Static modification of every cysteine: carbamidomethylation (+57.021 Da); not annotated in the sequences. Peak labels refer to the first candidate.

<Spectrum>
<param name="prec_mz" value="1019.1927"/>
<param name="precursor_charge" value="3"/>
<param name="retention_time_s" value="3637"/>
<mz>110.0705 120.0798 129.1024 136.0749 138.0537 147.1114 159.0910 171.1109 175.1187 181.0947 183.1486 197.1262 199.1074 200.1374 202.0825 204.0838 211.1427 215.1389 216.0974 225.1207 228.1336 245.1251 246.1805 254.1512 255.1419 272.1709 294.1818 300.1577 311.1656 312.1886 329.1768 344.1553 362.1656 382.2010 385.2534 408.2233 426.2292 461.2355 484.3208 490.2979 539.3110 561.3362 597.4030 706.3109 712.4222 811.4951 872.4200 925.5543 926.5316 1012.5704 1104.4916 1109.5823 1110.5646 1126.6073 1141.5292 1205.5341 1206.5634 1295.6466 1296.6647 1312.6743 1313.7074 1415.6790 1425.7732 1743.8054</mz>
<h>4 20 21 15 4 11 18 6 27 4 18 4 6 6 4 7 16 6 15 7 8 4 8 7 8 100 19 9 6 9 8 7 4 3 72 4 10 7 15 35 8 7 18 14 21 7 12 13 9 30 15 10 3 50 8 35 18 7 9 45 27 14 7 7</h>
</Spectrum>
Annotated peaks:
imm. W: 159.0910
int TP-28: 171.1109
y1: 175.1187
int TP-18: 181.0947
int PI-28: 183.1486
int IT-18: 197.1262
int TP: 199.1074
int NL-28: 200.1374
int NS: 202.0825
int PI: 211.1427
int IT: 215.1389
int TN: 216.0974
int NL: 228.1336
y2-17: 255.1419
y2: 272.1709
int TPI: 312.1886
int ITN: 329.1768
y3: 385.2534
int PITN: 426.2292
y4: 484.3208
int PITNL: 539.3110
y5: 597.4030
b6: 706.3109
y6: 712.4222
y7: 811.4951
b16^2: 872.4200
y8: 925.5543
y9: 1012.5704
b10: 1104.4916
y10-17: 1109.5823
y10: 1126.6073
b11: 1205.5341
y11-17: 1295.6466
y11: 1312.6743
b13: 1415.6790
y12: 1425.7732
First choice: DSTM(ox)VRPATETPITNLWNSNVDLVIPR
Match confidence: 99%
Mods: oxidation on M4
Formula: C132H215N37O44S
Calculated mass: 3054.5444 Da
Neutral mass: 3054.556 Da
Stretches of unproven order: D1-R6, P7-E10, P12-I13, T14-N15

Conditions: Sample organism: Arabidopsis thaliana. Experimental condition: strain: Col-0; material: seedling nuclei; time: 15-day-old seedlings; medium: MS medium with 1% sucrose; extract: nuclear protein extract. Peptides were generated by digestion with trypsin. Instrument of acquisition: Q Exactive Plus.